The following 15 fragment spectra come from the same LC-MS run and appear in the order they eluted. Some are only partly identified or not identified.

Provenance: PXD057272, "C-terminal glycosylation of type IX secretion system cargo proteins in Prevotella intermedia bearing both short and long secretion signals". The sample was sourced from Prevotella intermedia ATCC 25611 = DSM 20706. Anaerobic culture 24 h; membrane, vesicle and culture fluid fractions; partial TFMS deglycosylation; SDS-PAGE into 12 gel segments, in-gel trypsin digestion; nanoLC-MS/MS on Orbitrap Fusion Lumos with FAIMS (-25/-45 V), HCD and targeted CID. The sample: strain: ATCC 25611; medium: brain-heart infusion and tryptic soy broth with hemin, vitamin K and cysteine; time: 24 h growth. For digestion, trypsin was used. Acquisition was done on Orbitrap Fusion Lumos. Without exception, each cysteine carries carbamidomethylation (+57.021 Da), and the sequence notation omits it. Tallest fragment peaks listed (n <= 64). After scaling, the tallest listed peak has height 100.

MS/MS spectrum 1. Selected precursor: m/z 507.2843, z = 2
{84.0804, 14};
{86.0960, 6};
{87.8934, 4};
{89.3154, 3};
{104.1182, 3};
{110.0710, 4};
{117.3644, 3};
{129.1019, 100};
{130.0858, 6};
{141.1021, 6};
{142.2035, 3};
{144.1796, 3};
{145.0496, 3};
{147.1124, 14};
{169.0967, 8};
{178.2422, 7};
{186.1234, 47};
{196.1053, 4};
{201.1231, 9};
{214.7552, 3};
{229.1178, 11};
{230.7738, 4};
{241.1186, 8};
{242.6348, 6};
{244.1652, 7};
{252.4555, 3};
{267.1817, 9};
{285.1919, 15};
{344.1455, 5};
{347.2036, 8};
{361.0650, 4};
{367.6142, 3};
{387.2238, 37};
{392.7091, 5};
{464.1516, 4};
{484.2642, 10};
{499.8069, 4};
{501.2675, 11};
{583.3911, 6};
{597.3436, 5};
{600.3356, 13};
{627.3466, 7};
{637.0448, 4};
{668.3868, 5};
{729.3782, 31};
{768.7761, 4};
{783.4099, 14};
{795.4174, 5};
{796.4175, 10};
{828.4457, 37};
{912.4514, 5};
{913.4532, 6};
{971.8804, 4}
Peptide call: GKVEVNPE(me)K
Probability correct: 90%
Ions assigned: 147.1124 is y1, 387.2238 is y3, 501.2675 is y4, 600.3356 is y5, 729.3782 is y6, 828.4457 is y7, 186.1234 is b2, 285.1919 is b3, 627.3466 is b6, 129.1019 is y1-H2O, 130.0858 is y1-NH3, 169.0967 is b2-NH3, 267.1817 is b3-H2O, 201.1231 is VE-CO internal, 229.1178 is VE internal, 241.1186 is PE(me) internal, 84.0804 is imm. K-NH3

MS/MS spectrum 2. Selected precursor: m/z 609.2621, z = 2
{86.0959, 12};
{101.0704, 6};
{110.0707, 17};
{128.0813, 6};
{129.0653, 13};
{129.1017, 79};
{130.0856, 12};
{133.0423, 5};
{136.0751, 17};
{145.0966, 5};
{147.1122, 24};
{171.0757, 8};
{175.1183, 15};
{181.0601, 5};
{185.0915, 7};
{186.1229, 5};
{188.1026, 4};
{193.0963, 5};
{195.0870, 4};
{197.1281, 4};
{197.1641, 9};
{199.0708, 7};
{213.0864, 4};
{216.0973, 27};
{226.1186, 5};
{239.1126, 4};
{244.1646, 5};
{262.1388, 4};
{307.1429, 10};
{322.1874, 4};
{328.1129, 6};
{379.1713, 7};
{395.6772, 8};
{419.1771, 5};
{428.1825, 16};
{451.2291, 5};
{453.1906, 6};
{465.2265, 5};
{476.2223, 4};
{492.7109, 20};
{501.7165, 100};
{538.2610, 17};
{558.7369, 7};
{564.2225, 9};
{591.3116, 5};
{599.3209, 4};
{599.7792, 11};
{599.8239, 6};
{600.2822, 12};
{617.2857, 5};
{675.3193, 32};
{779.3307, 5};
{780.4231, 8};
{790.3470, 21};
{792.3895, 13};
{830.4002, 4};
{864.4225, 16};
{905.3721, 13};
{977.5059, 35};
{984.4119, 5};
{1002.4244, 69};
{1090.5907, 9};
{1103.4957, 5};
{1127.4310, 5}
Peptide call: TNPDDHSERF
Probability correct: 99%
Ions assigned: 322.1874 is y2, 451.2291 is y3, 538.2610 is y4, 675.3193 is y5, 790.3470 is y6, 395.6772 is y6²⁺, 905.3721 is y7, 453.1906 is y7²⁺, 1002.4244 is y8, 501.7165 is y8²⁺, 558.7369 is y9²⁺, 216.0973 is b2, 984.4119 is y8-H2O, 492.7109 is y8-H2O²⁺, 199.0708 is b2-NH3, 188.1026 is a2, 185.0915 is PD-CO internal, 213.0864 is PD internal, 328.1129 is PDD internal, 110.0707 is imm. H

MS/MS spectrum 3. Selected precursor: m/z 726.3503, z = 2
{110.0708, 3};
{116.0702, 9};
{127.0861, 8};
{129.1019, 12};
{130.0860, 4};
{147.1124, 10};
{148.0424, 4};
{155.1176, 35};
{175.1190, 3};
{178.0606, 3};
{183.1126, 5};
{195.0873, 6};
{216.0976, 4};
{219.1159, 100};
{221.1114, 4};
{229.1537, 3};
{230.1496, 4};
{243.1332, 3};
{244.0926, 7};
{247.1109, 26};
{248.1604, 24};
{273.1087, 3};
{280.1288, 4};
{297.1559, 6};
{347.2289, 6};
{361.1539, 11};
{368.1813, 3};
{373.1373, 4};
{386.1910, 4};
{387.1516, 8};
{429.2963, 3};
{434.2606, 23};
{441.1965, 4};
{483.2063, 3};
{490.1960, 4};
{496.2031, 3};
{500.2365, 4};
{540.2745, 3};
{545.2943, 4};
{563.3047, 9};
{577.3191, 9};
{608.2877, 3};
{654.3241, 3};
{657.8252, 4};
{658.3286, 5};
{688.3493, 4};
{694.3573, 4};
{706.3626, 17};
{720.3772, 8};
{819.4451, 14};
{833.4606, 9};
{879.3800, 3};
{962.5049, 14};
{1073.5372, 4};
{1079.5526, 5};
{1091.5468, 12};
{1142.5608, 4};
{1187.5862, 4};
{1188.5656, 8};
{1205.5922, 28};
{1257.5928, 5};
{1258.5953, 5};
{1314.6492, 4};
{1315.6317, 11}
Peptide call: M(ox)VNEE(me)LE(me)ESVTK
Probability correct: 75%
Not ruled out: M(ox)VNEE(me)LEE(me)SVTK (10%)
Ions assigned, assuming the first: 147.1124 is y1, 248.1604 is y2, 347.2289 is y3, 434.2606 is y4, 563.3047 is y5, 706.3626 is y6, 819.4451 is y7, 962.5049 is y8, 1091.5468 is y9, 1205.5922 is y10, 247.1109 is b2, 361.1539 is b3, 490.1960 is b4, 129.1019 is y1-H2O, 130.0860 is y1-NH3, 230.1496 is y2-H2O, 545.2943 is y5-H2O, 688.3493 is y6-H2O, 1073.5372 is y9-H2O, 1187.5862 is y10-H2O, 1188.5656 is y10-NH3, 183.1126 is b2-CH4SO, 297.1559 is b3-CH4SO, 219.1159 is a2, 216.0976 is NE-CO internal, 244.0926 is NE internal, 273.1087 is EE(me) internal, 368.1813 is EE(me)L-H2O internal, 386.1910 is EE(me)L internal, 387.1516 is NEE(me) internal, 500.2365 is NEE(me)L internal

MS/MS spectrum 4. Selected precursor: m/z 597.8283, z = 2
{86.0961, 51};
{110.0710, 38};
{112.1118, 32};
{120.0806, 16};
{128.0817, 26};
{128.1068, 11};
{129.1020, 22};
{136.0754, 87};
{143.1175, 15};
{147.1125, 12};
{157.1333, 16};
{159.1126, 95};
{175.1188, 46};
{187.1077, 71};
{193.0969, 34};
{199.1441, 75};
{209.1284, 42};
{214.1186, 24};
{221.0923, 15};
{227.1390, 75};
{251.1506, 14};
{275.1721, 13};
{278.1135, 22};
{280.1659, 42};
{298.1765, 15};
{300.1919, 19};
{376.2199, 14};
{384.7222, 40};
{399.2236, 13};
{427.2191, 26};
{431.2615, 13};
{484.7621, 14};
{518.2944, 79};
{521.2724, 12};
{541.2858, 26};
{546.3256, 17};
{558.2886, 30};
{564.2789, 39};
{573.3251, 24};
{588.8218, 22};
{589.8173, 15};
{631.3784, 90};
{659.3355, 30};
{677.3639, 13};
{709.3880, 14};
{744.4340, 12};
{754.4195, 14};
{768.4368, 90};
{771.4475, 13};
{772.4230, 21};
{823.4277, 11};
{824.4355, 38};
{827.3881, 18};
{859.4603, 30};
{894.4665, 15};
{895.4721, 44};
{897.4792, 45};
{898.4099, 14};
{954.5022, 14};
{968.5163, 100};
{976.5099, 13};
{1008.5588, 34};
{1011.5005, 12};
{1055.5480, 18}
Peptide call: SVLANYGITGAK as its M+1 isotope
Probability correct: 90%
Ions assigned: 147.1125 is y1, 275.1721 is y3, 376.2199 is y4, 546.3256 is y6, 709.3880 is y7, 823.4277 is y8, 894.4665 is y9, 187.1077 is b2, 300.1919 is b3, 976.5099 is b10, 129.1020 is y1-H2O, 159.1126 is a2, 588.8218 is precursor-NH3²⁺, 86.0961 is imm. L/I, 136.0754 is imm. Y, 824.4355 is y8 13C, 895.4721 is y9 13C

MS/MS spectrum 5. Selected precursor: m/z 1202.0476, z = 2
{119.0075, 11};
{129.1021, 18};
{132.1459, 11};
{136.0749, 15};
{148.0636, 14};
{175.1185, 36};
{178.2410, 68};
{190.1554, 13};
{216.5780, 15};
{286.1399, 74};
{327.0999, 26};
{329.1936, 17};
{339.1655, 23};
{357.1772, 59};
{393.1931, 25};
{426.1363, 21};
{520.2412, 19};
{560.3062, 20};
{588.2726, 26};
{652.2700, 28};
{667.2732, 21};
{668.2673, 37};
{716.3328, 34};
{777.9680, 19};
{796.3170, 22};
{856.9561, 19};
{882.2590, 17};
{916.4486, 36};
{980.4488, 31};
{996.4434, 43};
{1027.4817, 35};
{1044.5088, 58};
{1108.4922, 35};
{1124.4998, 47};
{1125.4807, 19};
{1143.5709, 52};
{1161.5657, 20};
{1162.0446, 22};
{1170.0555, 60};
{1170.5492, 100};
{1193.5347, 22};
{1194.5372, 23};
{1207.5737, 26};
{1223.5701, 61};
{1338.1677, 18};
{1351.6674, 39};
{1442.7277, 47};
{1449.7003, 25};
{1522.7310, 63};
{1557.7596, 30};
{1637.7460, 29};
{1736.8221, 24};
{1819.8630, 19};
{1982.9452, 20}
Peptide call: DGLAYM(ox)VDGNKVQSLQGSDM(diox)AR
Probability correct: 85%
Ions assigned: 175.1185 is y1, 668.2673 is y6, 996.4434 is y9, 1124.4998 is y10, 1223.5701 is y11, 1351.6674 is y12, 1522.7310 is y14, 1637.7460 is y15, 1736.8221 is y16, 286.1399 is b3, 357.1772 is b4, 520.2412 is b5, 667.2732 is b6, 1819.8630 is y17-CH4SO, 339.1655 is b4-H2O, 1170.0555 is precursor-CH4SO²⁺, 1193.5347 is precursor-NH3²⁺, 136.0749 is imm. Y, 1170.5492 is precursor-CH4SO²⁺ 13C

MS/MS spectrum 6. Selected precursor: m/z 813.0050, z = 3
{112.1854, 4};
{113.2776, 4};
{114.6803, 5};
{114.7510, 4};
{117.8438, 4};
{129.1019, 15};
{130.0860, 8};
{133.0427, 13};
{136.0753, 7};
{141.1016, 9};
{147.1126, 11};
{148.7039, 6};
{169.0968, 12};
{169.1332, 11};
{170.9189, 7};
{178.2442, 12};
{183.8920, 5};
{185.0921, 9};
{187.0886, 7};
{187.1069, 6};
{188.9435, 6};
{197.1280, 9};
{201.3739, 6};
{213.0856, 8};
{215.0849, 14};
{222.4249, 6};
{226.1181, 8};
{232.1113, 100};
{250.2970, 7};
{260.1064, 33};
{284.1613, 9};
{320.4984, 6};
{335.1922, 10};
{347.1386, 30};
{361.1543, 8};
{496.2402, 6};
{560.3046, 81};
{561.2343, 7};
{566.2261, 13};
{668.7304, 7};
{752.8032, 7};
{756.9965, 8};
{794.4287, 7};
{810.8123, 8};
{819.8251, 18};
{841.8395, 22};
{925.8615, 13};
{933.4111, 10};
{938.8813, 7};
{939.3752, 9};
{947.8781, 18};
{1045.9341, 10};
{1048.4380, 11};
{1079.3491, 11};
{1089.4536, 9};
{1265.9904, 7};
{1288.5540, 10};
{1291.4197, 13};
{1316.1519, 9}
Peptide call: CVSPVPDPSATPEDQEDPKSTK with an iron(III) ion in place of three protons (+52.911 Da); the site is not settled
Probability correct: 40%
Ions assigned: 147.1126 is y1, 335.1922 is y3, 841.8395 is y15²⁺, 947.8781 is y17²⁺, 1045.9341 is y19²⁺, 1089.4536 is y20²⁺, 260.1064 is b2, 347.1386 is b3, 129.1019 is y1-H2O, 130.0860 is y1-NH3, 938.8813 is y17-H2O²⁺, 133.0427 is a1, 232.1113 is a2, 284.1613 is VSP internal, 939.3752 is y17-H2O²⁺ 13C

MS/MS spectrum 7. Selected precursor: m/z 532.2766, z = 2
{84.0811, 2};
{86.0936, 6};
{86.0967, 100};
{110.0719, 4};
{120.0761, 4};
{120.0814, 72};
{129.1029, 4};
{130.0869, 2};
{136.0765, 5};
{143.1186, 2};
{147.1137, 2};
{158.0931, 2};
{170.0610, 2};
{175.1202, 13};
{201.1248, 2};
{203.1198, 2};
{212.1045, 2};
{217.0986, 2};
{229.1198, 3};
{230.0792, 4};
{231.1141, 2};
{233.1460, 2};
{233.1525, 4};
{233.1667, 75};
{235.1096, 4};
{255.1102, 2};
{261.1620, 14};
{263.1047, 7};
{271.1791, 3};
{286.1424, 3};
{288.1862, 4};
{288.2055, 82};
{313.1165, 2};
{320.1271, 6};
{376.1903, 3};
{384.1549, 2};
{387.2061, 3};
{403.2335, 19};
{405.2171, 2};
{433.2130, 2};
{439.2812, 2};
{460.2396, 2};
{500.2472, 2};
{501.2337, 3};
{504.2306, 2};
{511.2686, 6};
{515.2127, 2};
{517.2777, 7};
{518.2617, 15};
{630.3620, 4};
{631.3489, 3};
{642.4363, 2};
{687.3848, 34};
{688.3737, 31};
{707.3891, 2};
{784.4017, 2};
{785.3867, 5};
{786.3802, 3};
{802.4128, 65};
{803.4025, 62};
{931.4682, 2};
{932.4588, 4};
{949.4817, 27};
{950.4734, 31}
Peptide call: IFDGLN(deam)DIR
Probability correct: 70%
Not ruled out: IFDGLNDIR as its M+1 isotope (25%)
Ions assigned, assuming the first: 175.1202 is y1, 288.2055 is y2, 403.2335 is y3, 518.2617 is y4, 631.3489 is y5, 688.3737 is y6, 803.4025 is y7, 950.4734 is y8, 261.1620 is b2, 376.1903 is b3, 433.2130 is b4, 158.0931 is y1-NH3, 271.1791 is y2-NH3, 500.2472 is y4-H2O, 501.2337 is y4-NH3, 785.3867 is y7-H2O, 932.4588 is y8-H2O, 233.1667 is a2, 405.2171 is a4, 201.1248 is LN(deam)-CO internal, 229.1198 is LN(deam) internal, 235.1096 is FD-CO internal, 263.1047 is FD internal, 286.1424 is DGL internal, 320.1271 is FDG internal, 86.0967 is imm. L/I, 120.0814 is imm. F

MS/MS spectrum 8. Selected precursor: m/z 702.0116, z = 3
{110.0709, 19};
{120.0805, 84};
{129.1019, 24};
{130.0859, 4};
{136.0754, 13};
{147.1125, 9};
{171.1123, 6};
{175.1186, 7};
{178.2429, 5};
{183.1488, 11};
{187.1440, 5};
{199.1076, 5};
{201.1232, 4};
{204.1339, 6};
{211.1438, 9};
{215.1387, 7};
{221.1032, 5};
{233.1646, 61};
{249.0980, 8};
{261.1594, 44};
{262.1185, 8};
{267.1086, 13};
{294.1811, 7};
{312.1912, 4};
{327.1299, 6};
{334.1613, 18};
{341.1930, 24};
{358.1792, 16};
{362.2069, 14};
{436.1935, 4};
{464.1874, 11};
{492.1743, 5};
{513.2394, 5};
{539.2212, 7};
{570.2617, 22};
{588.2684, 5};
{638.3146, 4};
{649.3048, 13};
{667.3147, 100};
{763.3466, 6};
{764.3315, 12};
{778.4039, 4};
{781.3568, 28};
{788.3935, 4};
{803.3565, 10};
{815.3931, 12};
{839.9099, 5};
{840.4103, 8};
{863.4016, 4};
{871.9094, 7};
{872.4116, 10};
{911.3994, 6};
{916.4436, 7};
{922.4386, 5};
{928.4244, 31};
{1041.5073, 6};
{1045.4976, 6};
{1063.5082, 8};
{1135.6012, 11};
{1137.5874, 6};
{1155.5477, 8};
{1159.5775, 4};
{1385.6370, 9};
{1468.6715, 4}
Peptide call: FLTPLM(ox)SE(me)NIFNPGGDHGK
Probability correct: 70%
Not ruled out: FLTP(ox)LMSE(me)NIFNPGGDHGK (15%)
Ions assigned, assuming the first: 147.1125 is y1, 204.1339 is y2, 341.1930 is y3, 513.2394 is y5, 570.2617 is y6, 667.3147 is y7, 334.1613 is y7²⁺, 781.3568 is y8, 928.4244 is y9, 1041.5073 is y10, 1155.5477 is y11, 1385.6370 is y13, 871.9094 is y16²⁺, 922.4386 is y17²⁺, 261.1594 is b2, 362.2069 is b3, 1063.5082 is b9, 129.1019 is y1-H2O, 130.0859 is y1-NH3, 649.3048 is y7-H2O, 763.3466 is y8-H2O, 764.3315 is y8-NH3, 911.3994 is y9-NH3, 1468.6715 is y14-CH4SO, 839.9099 is y16-CH4SO²⁺, 863.4016 is y16-NH3²⁺, 788.3935 is b7-H2O, 1045.4976 is b9-H2O, 1159.5775 is b10-NH3, 233.1646 is a2, 171.1123 is TP-CO internal, 183.1488 is PL-CO internal, 187.1440 is LT-CO internal, 199.1076 is TP internal, 211.1438 is PL internal, 215.1387 is LT internal, 262.1185 is FN internal, 294.1811 is LTP-H2O internal, 312.1912 is LTP internal, 327.1299 is PGGD internal, 358.1792 is PLM(ox) internal, 464.1874 is PGGDH internal, 492.1743 is M(ox)SE(me)N internal, 588.2684 is PLM(ox)SE(me) internal, 110.0709 is imm. H, 120.0805 is imm. F, 840.4103 is y16-CH4SO²⁺ 13C, 872.4116 is y16²⁺ 13C

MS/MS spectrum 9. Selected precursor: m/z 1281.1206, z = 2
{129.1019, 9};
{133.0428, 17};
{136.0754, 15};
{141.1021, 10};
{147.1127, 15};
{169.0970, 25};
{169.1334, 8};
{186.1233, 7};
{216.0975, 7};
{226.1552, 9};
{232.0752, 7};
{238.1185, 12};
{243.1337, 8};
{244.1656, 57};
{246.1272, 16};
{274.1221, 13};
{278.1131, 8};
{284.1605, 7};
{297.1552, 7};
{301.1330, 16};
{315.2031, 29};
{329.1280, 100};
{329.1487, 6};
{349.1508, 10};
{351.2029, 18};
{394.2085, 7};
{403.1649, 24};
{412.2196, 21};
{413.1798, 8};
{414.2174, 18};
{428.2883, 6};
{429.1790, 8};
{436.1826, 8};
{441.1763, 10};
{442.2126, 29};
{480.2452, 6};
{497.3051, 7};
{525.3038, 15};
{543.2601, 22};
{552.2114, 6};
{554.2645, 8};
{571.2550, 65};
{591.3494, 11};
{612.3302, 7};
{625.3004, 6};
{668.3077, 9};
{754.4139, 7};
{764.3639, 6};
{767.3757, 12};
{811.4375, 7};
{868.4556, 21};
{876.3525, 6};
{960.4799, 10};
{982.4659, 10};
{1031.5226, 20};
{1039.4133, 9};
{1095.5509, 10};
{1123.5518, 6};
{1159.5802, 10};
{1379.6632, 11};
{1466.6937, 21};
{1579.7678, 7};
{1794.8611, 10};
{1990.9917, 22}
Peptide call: PACLEPVSQISGYQYGGYYIAPK
Probability correct: 99%
Ions assigned: 147.1127 is y1, 244.1656 is y2, 315.2031 is y3, 428.2883 is y4, 591.3494 is y5, 754.4139 is y6, 811.4375 is y7, 868.4556 is y8, 1031.5226 is y9, 1159.5802 is y10, 1379.6632 is y12, 1466.6937 is y13, 1579.7678 is y14, 1794.8611 is y16, 1990.9917 is y18, 169.0970 is b2, 329.1280 is b3, 442.2126 is b4, 571.2550 is b5, 668.3077 is b6, 767.3757 is b7, 982.4659 is b9, 1095.5509 is b10, 129.1019 is y1-H2O, 226.1552 is y2-H2O, 141.1021 is a2, 301.1330 is a3, 414.2174 is a4, 543.2601 is a5, 216.0975 is SQ internal, 232.0752 is AC internal, 243.1337 is LE internal, 246.1272 is CL-CO internal, 274.1221 is CL internal, 278.1131 is YGG internal, 284.1605 is PVS internal, 349.1508 is GYQ internal, 403.1649 is CLE internal, 412.2196 is PVSQ internal, 436.1826 is SGYQ internal, 441.1763 is YGGY internal, 525.3038 is PVSQI internal, 133.0428 is imm. C(cam), 136.0754 is imm. Y

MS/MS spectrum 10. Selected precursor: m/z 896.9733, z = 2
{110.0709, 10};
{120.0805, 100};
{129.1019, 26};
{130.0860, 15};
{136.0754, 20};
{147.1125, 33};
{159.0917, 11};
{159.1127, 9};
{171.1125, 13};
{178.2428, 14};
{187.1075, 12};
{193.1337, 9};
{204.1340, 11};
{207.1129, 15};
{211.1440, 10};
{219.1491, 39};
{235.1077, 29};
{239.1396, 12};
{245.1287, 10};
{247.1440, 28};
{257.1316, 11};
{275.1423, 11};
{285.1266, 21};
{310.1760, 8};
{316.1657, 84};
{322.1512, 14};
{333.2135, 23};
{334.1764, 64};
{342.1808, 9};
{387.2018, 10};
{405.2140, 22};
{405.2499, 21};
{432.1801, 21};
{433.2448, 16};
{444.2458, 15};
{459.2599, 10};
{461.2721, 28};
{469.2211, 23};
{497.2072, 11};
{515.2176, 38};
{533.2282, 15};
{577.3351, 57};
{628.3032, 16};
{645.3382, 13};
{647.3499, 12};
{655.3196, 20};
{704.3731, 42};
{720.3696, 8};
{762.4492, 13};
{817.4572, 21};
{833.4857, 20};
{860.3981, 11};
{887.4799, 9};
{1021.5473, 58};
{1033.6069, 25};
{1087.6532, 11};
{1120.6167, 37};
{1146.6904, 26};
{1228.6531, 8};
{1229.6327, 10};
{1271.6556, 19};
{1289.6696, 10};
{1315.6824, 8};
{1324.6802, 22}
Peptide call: none found

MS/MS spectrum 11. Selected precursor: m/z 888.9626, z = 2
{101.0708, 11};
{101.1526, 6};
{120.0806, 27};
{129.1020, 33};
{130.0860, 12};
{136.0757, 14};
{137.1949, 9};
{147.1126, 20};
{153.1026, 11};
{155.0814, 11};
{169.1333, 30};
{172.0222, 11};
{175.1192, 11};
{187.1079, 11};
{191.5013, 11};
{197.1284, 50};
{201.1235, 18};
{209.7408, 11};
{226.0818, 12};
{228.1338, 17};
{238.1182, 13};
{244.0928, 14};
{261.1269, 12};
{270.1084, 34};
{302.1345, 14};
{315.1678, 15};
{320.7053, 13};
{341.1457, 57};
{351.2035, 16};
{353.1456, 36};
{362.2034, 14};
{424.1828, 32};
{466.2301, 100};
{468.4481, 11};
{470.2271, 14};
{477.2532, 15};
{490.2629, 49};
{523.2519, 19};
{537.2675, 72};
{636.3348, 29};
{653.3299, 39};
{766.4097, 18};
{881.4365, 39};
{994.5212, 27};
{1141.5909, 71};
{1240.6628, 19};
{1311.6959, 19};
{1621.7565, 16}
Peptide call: (+26)-LGPGDAVFIDIYGASQK
Probability correct: 90%
Ions assigned: 147.1126 is y1, 362.2034 is y3, 490.2629 is y5, 653.3299 is y6, 766.4097 is y7, 881.4365 is y8, 994.5212 is y9, 1141.5909 is y10, 1240.6628 is y11, 1311.6959 is y12, 197.1284 is b2, 351.2035 is b4, 466.2301 is b5, 537.2675 is b6, 636.3348 is b7, 129.1020 is y1-H2O, 130.0860 is y1-NH3, 169.1333 is a2, 155.0814 is GP internal, 244.0928 is GDA internal, 270.1084 is PGD internal, 341.1457 is PGDA internal, 101.0708 is imm. Q, 120.0806 is imm. F, 136.0757 is imm. Y

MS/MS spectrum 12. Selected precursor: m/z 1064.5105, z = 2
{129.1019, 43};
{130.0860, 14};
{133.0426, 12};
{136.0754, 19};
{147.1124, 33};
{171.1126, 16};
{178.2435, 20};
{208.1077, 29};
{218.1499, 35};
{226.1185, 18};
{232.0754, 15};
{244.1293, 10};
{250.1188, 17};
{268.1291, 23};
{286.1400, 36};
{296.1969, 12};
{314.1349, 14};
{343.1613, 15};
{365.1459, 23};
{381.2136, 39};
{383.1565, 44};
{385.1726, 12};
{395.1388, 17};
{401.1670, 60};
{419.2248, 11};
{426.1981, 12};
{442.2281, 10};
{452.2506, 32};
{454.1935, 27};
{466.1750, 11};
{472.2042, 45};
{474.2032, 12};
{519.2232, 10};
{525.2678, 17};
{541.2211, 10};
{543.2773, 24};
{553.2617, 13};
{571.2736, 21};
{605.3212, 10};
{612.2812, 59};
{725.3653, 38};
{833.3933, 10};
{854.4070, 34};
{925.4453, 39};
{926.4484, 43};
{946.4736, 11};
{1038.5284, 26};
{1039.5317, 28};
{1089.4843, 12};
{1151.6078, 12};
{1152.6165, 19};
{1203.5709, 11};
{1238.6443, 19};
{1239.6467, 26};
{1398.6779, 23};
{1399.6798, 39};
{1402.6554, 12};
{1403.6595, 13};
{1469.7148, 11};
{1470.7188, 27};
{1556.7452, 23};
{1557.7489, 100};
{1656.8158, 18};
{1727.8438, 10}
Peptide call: no confident match

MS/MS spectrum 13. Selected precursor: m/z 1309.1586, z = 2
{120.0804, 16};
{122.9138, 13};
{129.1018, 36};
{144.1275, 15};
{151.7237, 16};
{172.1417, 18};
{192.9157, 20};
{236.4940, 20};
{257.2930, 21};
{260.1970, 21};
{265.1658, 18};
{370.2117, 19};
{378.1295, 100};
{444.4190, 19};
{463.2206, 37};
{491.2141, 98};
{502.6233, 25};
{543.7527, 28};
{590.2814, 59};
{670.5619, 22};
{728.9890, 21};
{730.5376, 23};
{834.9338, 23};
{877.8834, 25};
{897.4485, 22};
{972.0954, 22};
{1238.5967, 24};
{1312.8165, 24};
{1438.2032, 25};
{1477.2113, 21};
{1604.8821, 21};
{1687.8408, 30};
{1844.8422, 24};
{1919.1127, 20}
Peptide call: (ac)-YDGIVLAGVGDGNFYKDVFDVALK
Probability correct: 40%
Ions assigned: 260.1970 is y2, 1687.8408 is y15, 378.1295 is b3, 491.2141 is b4, 590.2814 is b5, 129.1018 is y1-H2O, 463.2206 is a4, 120.0804 is imm. F

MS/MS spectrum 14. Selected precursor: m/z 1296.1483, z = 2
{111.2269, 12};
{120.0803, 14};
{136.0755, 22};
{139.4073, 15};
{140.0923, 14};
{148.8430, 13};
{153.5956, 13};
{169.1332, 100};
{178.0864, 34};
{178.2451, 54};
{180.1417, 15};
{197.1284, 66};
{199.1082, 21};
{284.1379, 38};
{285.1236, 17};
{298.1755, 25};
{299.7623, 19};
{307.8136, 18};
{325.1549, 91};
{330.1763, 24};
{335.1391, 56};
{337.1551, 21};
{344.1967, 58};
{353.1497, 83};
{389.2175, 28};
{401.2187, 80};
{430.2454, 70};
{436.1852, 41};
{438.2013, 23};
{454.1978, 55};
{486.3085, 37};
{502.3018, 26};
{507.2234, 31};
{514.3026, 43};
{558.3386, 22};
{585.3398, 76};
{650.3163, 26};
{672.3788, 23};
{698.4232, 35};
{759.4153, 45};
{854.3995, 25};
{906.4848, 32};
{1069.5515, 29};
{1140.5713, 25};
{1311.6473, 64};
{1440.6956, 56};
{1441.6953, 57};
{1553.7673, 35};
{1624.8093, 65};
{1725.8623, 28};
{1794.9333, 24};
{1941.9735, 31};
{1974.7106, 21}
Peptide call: (ac)-YFTPVFGLAIEGNAYFSNKPWK
Probability correct: 85%
Ions assigned: 430.2454 is y3, 558.3386 is y4, 672.3788 is y5, 759.4153 is y6, 906.4848 is y7, 1069.5515 is y8, 1140.5713 is y9, 1311.6473 is y11, 1440.6956 is y12, 1553.7673 is y13, 1624.8093 is y14, 1794.9333 is y16, 1941.9735 is y17, 353.1497 is b2, 454.1978 is b3, 650.3163 is b5, 854.3995 is b7, 335.1391 is b2-H2O, 436.1852 is b3-H2O, 178.0864 is a1, 325.1549 is a2, 169.1332 is PV-CO internal, 197.1284 is PV internal, 199.1082 is TP internal, 284.1379 is PW internal, 298.1755 is TPV internal, 330.1763 is SNK internal, 344.1967 is PVF internal, 389.2175 is FGLA internal, 401.2187 is PVFG internal, 514.3026 is PVFGL internal, 585.3398 is PVFGLA internal, 120.0803 is imm. F, 136.0755 is imm. Y, 1441.6953 is y12 13C

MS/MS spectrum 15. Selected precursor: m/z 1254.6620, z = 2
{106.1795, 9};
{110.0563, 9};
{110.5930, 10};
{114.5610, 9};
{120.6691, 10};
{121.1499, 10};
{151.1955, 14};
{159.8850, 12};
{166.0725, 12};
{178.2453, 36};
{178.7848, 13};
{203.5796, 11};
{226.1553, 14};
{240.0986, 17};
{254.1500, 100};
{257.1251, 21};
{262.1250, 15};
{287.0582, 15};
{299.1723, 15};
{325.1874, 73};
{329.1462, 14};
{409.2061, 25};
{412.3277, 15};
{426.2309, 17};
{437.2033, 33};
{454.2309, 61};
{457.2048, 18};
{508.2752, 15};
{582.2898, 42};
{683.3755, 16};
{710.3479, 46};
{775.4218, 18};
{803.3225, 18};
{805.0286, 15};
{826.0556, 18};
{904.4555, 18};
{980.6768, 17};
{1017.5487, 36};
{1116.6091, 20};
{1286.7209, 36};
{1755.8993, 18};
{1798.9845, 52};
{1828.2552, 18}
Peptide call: (+26)-INAEQQPSQSLGIVLESVEALEK
Probability correct: 40%
Ions assigned: 775.4218 is y7, 904.4555 is y8, 1017.5487 is y9, 1116.6091 is y10, 1286.7209 is y12, 1798.9845 is y17, 254.1500 is b2, 325.1874 is b3, 454.2309 is b4, 582.2898 is b5, 710.3479 is b6, 437.2033 is b4-NH3, 226.1553 is a2, 257.1251 is QQ internal, 329.1462 is AEQ internal, 457.2048 is AEQQ internal